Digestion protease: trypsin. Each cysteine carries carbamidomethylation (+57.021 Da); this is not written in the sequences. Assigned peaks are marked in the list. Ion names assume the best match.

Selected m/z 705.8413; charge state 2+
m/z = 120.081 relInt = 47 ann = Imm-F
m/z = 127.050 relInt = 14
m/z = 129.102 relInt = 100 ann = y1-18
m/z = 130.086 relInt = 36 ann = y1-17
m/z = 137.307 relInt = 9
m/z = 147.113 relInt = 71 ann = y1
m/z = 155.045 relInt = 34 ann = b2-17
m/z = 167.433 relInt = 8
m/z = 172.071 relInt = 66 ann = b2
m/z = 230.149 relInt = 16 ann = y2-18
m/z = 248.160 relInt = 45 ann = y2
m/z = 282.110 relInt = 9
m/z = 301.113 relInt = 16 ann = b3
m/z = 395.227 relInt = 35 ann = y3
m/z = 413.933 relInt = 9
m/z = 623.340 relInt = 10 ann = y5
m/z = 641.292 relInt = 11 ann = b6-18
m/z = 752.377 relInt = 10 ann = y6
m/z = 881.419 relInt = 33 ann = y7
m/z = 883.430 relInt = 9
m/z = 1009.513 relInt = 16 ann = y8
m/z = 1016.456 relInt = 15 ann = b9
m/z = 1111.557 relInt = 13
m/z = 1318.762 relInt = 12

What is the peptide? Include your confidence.
  GNETKEELDFTK (high)